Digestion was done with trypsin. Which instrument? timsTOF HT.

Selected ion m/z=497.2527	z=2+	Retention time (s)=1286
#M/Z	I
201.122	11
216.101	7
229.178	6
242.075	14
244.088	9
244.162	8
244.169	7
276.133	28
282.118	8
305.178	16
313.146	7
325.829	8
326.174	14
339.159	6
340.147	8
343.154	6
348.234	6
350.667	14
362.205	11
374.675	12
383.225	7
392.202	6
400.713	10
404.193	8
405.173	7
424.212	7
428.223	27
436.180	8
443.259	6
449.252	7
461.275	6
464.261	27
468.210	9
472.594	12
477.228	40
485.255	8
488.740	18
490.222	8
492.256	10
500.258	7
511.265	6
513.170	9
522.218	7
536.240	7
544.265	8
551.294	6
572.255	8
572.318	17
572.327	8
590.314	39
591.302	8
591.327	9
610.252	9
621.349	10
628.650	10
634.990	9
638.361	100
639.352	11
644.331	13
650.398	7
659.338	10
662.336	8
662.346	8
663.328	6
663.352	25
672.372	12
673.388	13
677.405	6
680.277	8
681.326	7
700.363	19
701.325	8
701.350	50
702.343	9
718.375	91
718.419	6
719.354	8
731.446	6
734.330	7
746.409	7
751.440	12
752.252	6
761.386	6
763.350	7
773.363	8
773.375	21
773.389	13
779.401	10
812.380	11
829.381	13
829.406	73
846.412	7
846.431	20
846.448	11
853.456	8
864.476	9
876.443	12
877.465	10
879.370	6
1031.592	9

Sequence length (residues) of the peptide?
A total of 9 residues.

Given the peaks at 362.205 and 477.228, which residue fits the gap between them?
Measured gap 115.023 versus residue mass 115.027: a match to aspartate (D).

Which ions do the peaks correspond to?
276.133	b2
305.178	y3
362.205	y4
404.193	b3
477.228	y5
488.740	p-NH3^2
500.258	b4-NH3
590.314	y6
700.363	y7-H2O
701.350	y7-NH3
718.375	y7
829.381	b8-H2O
829.406	y8-NH3
846.431	y8

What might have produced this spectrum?
FQQLDGGTK
Confidence: near certain

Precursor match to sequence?
The theoretical value, m/z 497.2536, yields a relative error of -1.9 ppm.

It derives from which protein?
Sulfide dehydrogenase subunit beta (NEF87_003530, A0ABY6HUQ4), residues 235 to 243.

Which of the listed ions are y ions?
y3, y4, y5, y6, y7 and y8.

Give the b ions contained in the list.
b2 and b3.